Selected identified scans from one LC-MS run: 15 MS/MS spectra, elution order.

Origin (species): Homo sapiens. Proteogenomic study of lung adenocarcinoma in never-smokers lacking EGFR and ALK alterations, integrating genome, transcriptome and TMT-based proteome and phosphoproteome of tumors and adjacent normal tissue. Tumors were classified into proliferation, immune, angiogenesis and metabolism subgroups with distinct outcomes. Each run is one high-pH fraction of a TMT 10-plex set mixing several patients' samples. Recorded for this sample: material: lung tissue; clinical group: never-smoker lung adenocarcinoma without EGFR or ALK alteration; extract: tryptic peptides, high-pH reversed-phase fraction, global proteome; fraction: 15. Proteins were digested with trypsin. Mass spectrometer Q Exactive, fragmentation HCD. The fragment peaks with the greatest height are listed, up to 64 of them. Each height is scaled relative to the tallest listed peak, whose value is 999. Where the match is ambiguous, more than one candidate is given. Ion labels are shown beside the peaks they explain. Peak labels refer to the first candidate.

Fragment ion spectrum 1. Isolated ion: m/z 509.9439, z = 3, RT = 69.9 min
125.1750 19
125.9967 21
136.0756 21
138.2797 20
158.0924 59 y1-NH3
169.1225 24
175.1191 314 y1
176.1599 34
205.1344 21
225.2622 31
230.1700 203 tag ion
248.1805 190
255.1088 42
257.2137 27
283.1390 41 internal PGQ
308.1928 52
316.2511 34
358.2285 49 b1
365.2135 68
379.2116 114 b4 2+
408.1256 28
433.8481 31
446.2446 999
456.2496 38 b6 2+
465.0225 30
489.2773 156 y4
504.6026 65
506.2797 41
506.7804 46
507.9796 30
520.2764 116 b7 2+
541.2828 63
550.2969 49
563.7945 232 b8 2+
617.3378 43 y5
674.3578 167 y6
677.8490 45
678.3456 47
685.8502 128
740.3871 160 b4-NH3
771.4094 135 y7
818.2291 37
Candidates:
#1 [TMT6plex]-QRENPGQSLNR [secure]
Theoretical neutral mass: 1526.8116 Da | Explained intensity: 45% | Protein: Homeobox protein cut-like 1 (CUX1, P39880) | Position in protein: 630-640 | Species: Homo sapiens

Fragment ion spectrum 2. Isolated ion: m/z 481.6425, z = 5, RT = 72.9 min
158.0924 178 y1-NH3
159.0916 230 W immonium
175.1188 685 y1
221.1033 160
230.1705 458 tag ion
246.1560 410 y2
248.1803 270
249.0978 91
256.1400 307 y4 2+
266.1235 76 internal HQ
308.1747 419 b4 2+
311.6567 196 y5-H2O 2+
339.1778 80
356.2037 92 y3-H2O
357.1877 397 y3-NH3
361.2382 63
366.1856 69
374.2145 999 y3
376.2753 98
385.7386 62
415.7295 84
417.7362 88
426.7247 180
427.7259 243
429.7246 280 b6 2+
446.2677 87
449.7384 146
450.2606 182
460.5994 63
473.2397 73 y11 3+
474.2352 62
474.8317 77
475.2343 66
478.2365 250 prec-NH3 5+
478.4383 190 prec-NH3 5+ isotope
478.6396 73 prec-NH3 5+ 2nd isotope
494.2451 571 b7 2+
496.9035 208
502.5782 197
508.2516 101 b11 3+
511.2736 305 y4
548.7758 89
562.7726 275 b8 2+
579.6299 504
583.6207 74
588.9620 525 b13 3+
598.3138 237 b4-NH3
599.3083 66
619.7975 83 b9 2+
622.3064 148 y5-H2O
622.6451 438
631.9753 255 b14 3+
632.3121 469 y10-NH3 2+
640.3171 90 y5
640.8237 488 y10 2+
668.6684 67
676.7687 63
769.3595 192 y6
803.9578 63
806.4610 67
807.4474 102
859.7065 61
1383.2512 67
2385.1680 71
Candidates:
#1 [TMT6plex]-GGRDWGEHNQRLEEHQAR [secure]
Theoretical neutral mass: 2403.1743 Da | Explained intensity: 68% | Protein: Scaffold attachment factor B2 (SAFB2, Q14151) | Position in protein: 843-860 | Species: Homo sapiens

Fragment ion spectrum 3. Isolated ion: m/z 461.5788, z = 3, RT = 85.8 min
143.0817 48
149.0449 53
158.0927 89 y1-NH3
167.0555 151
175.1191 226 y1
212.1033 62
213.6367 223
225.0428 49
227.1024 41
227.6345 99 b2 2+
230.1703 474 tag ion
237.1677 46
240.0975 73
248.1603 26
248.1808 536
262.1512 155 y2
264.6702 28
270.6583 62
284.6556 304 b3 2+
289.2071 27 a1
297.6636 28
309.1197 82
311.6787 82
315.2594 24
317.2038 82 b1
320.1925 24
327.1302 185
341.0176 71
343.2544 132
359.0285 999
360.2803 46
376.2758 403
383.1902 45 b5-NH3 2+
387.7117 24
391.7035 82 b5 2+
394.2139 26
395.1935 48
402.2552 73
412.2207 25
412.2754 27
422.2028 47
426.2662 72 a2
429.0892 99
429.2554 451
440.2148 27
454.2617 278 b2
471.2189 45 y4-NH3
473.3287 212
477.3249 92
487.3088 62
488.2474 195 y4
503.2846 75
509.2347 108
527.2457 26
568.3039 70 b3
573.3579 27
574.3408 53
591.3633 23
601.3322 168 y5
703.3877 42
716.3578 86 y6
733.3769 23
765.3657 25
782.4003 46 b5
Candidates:
#1 [TMT6plex]-SHNVDLPESR [secure]
Theoretical neutral mass: 1381.7153 Da | Explained intensity: 33% | Protein: Rho GTPase-activating protein 39 (ARHGAP39, Q9C0H5) | Position in protein: 11-20 | Species: Homo sapiens

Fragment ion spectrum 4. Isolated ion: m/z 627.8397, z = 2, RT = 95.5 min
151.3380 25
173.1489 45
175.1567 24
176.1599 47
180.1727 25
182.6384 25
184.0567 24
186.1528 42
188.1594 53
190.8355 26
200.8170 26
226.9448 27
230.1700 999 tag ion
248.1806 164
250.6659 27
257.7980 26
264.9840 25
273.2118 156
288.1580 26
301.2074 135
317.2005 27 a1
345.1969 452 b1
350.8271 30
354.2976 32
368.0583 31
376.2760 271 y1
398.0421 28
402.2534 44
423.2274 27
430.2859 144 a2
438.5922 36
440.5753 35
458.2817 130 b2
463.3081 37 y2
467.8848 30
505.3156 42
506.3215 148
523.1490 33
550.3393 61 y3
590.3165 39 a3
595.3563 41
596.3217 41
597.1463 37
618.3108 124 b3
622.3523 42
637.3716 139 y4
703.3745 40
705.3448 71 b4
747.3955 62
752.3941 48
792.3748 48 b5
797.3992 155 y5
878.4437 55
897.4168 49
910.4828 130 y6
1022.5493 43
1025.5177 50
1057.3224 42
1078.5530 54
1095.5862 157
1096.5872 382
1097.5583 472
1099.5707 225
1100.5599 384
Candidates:
#1 [TMT6plex]-DIC[Carbamidomethyl]SSSK[TMT6plex] [secure]
Theoretical neutral mass: 1253.6691 Da | Explained intensity: 43% | Protein: Sp110 nuclear body protein (SP110, Q9HB58) | Position in protein: 433-439 | Species: Homo sapiens

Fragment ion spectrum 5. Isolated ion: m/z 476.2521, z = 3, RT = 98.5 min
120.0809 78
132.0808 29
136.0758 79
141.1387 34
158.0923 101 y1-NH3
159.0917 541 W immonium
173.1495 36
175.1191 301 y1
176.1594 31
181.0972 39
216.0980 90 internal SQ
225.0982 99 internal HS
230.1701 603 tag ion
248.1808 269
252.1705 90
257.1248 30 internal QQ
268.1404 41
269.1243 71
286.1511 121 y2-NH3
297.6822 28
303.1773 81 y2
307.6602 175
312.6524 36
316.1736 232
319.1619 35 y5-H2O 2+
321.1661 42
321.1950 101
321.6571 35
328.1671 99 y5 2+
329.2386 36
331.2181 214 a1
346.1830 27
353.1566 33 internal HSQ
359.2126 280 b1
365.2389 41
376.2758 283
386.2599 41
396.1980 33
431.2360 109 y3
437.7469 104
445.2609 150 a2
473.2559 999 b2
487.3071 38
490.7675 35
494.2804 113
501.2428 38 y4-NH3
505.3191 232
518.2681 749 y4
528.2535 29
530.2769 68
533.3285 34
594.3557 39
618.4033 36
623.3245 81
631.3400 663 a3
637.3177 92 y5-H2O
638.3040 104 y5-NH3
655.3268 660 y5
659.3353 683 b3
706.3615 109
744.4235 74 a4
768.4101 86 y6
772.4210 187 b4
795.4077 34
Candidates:
#1 [TMT6plex]-ENWLHSQQR [secure]
Theoretical neutral mass: 1425.7316 Da | Explained intensity: 72% | Protein: Smoothelin (SMTN, P53814) | Position in protein: 63-71 | Species: Homo sapiens

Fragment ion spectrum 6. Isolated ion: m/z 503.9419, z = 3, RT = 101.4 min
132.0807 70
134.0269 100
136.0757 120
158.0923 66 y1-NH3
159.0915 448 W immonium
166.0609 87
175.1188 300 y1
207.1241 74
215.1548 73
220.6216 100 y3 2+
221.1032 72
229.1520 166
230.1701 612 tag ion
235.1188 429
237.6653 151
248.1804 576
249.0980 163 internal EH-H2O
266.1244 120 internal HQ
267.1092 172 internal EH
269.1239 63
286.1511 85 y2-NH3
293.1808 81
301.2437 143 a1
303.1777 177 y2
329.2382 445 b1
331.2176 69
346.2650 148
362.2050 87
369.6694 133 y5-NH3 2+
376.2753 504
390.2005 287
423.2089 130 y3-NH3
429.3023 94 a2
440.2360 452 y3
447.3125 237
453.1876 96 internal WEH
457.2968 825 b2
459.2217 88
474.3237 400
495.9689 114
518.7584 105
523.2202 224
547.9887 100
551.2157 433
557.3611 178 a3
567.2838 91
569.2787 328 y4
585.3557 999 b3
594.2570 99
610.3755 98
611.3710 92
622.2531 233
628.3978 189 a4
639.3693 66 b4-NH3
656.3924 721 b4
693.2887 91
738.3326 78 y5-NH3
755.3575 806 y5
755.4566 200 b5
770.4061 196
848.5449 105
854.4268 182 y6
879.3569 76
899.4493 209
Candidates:
#1 [TMT6plex]-VQQAVWEHQR [secure]
Theoretical neutral mass: 1508.8051 Da | Explained intensity: 57% | Protein: Arylsulfatase L (ARSL, P51690) | Position in protein: 541-550 | Species: Homo sapiens

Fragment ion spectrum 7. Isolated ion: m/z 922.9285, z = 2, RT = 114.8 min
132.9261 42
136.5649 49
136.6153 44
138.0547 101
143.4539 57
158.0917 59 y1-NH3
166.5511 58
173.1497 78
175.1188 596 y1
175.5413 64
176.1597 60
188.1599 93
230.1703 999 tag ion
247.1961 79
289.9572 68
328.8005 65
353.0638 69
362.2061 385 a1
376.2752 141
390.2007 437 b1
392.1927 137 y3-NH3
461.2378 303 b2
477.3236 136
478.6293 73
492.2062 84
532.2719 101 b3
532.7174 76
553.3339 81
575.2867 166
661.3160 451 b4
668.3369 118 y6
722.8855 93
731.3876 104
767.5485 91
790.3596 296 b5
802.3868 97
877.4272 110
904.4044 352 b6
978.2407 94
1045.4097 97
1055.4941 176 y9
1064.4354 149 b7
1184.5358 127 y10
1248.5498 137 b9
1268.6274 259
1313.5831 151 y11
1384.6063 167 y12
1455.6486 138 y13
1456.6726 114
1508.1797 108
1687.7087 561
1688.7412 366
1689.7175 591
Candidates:
#1 [TMT6plex]-C[Carbamidomethyl]AAEENC[Carbamidomethyl]LASTAYR [secure]
Theoretical neutral mass: 1843.8396 Da | Explained intensity: 55% | Protein: Protein-lysine 6-oxidase (LOX, P28300) | Position in protein: 238-251 | Species: Homo sapiens

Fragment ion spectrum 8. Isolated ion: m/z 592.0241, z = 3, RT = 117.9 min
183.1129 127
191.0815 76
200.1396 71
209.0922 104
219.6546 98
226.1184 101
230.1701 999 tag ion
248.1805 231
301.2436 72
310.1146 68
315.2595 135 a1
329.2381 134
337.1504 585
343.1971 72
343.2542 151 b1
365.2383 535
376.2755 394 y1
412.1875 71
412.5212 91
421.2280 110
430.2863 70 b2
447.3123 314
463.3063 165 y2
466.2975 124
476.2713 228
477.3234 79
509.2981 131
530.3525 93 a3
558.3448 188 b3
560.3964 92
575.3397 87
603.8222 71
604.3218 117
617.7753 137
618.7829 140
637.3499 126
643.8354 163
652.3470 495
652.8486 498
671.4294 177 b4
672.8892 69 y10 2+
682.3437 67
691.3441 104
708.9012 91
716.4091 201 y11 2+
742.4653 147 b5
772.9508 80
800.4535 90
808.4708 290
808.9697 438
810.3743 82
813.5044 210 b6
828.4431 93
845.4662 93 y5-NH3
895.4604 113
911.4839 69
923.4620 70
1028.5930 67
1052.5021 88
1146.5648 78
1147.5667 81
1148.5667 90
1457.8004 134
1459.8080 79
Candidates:
#1 [TMT6plex]-ISQLAAVNRESK[TMT6plex] [secure]
Theoretical neutral mass: 1773.0514 Da | Explained intensity: 29% | Protein: Protein PML (PML, P29590) | Position in protein: 624-635 | Species: Homo sapiens

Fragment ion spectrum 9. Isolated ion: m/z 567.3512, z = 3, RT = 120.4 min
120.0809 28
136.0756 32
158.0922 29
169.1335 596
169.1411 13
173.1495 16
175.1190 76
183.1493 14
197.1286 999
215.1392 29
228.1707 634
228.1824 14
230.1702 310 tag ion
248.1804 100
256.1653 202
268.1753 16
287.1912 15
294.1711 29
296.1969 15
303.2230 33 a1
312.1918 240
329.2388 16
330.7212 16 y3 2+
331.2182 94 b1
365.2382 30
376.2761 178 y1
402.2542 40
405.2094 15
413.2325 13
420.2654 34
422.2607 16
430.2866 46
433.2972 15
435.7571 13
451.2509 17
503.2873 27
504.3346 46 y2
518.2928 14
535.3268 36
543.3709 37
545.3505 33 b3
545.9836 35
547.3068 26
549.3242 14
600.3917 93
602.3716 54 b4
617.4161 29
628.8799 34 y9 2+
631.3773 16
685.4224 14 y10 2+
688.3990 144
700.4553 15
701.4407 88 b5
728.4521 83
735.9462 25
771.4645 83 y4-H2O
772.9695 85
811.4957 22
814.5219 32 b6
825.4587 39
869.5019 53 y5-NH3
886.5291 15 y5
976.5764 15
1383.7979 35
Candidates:
#1 [TMT6plex]-TLTGVLPERQK[TMT6plex] [probable]
Theoretical neutral mass: 1699.0398 Da | Explained intensity: 21% | Protein: Ubiquitin-like domain-containing CTD phosphatase 1 (UBLCP1, Q8WVY7) | Position in protein: 34-44 | Species: Homo sapiens

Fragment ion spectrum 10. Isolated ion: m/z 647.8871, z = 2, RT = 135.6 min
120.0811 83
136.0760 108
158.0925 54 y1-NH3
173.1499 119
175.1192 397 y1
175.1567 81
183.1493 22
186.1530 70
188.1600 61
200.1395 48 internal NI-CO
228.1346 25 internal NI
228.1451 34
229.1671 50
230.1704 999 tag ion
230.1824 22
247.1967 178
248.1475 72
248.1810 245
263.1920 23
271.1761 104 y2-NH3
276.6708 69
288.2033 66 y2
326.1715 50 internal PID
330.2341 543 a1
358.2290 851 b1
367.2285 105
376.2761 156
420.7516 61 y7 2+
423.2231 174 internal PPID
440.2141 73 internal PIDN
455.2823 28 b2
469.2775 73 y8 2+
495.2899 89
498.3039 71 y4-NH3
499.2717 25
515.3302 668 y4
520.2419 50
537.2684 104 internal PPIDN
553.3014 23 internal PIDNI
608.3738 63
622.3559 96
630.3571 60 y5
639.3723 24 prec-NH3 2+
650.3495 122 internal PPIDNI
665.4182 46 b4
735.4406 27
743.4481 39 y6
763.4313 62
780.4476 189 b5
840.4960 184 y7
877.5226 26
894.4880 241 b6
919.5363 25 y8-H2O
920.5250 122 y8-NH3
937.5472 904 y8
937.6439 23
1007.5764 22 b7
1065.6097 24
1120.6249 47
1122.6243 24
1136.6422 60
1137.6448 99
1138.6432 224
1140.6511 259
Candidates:
#1 [TMT6plex]-QPPIDNIIR [secure]
Theoretical neutral mass: 1293.7608 Da | Explained intensity: 70% | Protein: Importin subunit alpha-1 (KPNA2, P52292) | Position in protein: 109-117 | Species: Homo sapiens

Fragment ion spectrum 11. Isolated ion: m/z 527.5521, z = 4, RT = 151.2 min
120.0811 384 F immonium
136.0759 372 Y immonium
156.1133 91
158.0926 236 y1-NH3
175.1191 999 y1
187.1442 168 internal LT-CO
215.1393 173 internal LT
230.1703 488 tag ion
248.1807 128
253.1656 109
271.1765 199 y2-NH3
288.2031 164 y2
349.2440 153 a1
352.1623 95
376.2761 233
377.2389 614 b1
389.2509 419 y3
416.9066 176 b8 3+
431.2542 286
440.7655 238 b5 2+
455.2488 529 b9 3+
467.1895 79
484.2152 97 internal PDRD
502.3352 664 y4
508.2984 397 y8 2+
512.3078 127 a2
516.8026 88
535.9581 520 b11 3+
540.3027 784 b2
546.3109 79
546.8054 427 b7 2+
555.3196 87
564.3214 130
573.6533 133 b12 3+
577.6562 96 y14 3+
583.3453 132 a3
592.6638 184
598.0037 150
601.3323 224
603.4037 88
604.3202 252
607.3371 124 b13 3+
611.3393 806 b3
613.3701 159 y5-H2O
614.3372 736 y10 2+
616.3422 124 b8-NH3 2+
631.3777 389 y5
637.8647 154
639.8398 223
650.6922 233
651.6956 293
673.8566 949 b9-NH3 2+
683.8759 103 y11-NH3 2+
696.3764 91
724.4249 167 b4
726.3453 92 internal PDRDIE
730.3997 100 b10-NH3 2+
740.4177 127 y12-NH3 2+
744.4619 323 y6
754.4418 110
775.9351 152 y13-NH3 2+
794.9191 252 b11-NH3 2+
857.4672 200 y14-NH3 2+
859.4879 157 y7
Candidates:
#1 [TMT6plex]-FYALRPDRDIELTLR [secure]
Theoretical neutral mass: 2106.1789 Da | Explained intensity: 80% | Protein: NmrA-like family domain-containing protein 1 (NMRAL1, Q9HBL8) | Position in protein: 263-277 | Species: Homo sapiens

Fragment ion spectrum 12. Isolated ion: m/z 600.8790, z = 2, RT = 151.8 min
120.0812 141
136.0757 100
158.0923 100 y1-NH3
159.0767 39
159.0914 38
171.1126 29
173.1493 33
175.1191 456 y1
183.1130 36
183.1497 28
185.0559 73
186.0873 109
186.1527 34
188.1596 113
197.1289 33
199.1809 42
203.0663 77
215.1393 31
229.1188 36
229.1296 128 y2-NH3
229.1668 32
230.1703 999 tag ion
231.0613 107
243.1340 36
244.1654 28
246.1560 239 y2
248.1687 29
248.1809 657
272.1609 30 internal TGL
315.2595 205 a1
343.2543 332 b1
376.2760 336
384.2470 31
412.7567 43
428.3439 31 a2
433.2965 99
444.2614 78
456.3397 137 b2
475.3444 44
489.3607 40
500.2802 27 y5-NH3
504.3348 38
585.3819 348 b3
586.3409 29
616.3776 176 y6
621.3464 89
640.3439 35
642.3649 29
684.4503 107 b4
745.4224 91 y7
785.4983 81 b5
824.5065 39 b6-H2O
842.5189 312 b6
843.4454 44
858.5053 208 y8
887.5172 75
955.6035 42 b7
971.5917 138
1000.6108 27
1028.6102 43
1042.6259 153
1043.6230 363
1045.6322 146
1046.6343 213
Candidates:
#1 [TMT6plex]-LIEVTGLAR [secure]
Theoretical neutral mass: 1199.7441 Da | Explained intensity: 51% | Protein: Zinc fingers and homeoboxes protein 2 (ZHX2, Q9Y6X8) | Position in protein: 472-480 | Species: Homo sapiens

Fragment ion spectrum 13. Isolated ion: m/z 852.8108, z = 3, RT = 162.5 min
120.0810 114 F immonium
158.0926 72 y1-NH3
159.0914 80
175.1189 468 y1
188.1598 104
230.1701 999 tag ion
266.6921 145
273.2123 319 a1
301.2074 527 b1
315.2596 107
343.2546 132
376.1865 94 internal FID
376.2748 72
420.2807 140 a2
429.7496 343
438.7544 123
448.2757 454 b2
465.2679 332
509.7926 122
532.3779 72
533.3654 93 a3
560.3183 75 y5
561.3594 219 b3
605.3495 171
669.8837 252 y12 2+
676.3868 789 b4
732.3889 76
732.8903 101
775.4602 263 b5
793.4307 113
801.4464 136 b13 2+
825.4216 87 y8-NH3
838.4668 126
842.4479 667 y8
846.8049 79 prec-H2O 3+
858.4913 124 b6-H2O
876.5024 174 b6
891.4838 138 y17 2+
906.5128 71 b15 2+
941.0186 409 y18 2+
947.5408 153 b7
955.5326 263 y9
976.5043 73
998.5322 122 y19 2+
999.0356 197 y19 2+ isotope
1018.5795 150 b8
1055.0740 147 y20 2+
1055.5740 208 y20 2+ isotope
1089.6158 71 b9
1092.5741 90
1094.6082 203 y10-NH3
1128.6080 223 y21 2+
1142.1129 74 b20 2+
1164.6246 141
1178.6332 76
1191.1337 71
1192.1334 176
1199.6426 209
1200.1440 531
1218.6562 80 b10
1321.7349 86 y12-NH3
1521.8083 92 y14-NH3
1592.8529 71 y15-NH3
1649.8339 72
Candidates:
#1 [TMT6plex]-AFIDVTAAAENIRLPNAGTQVR [secure]
Theoretical neutral mass: 2555.4023 Da | Explained intensity: 71% | Protein: Integrin alpha-6 (ITGA6, P23229) | Position in protein: 1016-1037 | Species: Homo sapiens
Looks chimeric with: [TMT6plex]-LFDSTIADEGTWTLEDRK[TMT6plex] (3+), giving y1 376.2748, y2 532.3779, b3 605.3495, b5 793.4307, b8 1092.5741, y12 1649.8339

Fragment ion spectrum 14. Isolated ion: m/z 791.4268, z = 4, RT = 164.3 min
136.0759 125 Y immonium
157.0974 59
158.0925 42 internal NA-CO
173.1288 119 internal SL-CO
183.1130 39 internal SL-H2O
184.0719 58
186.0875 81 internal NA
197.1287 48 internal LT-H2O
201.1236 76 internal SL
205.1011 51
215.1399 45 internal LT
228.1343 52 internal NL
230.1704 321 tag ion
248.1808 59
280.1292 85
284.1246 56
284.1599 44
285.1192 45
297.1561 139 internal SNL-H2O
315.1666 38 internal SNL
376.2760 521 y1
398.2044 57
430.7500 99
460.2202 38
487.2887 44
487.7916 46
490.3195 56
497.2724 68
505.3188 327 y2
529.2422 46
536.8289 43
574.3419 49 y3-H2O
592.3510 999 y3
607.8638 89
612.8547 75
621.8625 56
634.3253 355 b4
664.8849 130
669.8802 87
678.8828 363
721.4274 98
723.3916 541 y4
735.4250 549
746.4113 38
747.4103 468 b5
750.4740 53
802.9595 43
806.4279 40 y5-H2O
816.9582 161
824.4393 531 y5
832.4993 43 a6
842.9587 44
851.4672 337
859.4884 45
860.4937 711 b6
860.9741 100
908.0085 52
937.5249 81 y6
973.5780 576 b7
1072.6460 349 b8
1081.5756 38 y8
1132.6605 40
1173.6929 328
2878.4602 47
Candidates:
#1 [TMT6plex]-TTSDLLLVM[Oxidation]SNLYSLNAGSLTMSEK[TMT6plex] [probable]
Theoretical neutral mass: 3161.6605 Da | Explained intensity: 65% | Protein: UTP--glucose-1-phosphate uridylyltransferase (UGP2, Q16851) | Position in protein: 397-421 | Species: Homo sapiens

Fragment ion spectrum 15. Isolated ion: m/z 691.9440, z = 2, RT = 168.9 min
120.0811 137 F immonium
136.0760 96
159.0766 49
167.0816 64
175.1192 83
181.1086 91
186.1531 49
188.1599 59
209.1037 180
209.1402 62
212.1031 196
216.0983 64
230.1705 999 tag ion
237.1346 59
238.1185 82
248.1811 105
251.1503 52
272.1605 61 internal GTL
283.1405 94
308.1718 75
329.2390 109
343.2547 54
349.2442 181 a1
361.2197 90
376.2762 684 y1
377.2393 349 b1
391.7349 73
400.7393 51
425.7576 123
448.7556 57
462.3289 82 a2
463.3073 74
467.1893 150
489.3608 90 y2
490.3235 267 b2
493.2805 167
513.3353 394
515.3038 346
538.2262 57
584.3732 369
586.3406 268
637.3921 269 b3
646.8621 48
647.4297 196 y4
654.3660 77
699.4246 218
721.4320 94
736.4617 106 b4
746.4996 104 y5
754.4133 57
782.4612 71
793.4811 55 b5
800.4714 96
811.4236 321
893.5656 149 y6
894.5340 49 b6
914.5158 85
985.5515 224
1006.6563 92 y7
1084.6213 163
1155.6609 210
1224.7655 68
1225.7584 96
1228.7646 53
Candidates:
#1 [TMT6plex]-FIFVGTLK[TMT6plex] [secure]
Theoretical neutral mass: 1381.8739 Da | Explained intensity: 40% | Protein: OTU domain-containing protein 7B (OTUD7B, Q6GQQ9) | Position in protein: 609-616 | Species: Homo sapiens